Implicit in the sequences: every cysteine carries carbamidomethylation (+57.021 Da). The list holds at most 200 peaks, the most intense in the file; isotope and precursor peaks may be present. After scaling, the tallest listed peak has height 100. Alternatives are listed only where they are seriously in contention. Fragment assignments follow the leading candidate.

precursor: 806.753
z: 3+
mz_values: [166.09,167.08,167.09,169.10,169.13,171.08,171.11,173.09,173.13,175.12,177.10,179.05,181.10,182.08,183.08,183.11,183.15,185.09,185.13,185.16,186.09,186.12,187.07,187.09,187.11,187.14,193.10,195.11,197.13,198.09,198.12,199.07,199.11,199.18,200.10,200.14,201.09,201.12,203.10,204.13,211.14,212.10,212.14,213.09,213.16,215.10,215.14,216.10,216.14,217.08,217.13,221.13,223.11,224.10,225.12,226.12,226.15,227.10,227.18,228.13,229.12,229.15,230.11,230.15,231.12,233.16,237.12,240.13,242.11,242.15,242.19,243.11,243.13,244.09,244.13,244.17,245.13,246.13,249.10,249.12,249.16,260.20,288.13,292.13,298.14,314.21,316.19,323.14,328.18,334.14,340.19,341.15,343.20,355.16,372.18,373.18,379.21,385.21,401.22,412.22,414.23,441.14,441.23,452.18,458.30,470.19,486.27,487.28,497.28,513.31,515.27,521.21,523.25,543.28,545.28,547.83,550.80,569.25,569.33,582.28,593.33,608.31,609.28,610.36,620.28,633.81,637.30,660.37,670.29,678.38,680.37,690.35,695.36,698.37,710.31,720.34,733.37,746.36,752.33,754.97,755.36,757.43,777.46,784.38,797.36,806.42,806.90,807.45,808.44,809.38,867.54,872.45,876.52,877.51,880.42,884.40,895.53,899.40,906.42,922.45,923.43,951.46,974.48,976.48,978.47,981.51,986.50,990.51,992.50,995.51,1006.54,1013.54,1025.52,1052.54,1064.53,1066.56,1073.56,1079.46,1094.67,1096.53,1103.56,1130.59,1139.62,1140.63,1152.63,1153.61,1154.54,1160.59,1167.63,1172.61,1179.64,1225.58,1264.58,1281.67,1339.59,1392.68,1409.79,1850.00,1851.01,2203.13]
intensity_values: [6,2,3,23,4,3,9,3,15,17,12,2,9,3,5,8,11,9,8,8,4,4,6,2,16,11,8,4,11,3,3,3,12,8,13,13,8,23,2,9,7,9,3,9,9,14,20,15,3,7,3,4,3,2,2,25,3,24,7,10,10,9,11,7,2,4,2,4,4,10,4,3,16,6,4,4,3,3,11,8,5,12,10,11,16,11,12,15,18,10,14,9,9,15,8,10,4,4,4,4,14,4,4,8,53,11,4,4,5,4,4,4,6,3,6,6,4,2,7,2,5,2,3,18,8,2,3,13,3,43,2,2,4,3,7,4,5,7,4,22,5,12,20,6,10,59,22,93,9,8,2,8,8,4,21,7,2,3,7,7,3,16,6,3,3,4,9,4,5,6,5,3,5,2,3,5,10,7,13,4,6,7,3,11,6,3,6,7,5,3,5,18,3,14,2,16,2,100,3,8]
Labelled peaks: 260.20: y2, 458.30: y4, 678.38: y6, 777.46: y7, 876.52: y8, 1152.63: y10, 1281.67: y11, 1850.00: y16, 215.10: b2, 633.81: b12(2+), 242.19: y2-18, 660.37: y6-18, 981.51: y17-17(2+), 187.11: a2, 244.13: a3, 226.12: int GPA, 298.14: int PAE, 328.18: int EVV, 340.19: int PEL, 341.15: int DGPA, 355.16: int GPAE, 441.23: int PELT, 569.33: int PELTK, 698.37: int PELTKE, 1851.01: y16 iso1
Shortlist:
* VDGPAEPELTKEFEVVGYPTLK, probability 90%
PTMs: none; Chemical formula: C111H172N24O36; Monoisotopic mass: 2417.2366 Da; Bonds covered: 9 of 21; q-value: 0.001; Protein's organism: Mus musculus; Observed mass: 2417.237 Da; Residues the ladder does not order: V1-D2, G3-E6, P7-K11, F13-E14, G17-Y18, P19-T20, L21-K22

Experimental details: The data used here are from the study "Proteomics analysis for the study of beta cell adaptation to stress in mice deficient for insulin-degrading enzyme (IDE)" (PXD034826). Origin (species): Mus musculus. Protein cleavage by trypsin. Which instrument? timsTOF. Peaks come from MaxQuant's processed lists, in which most multiply charged fragments are given as 1+.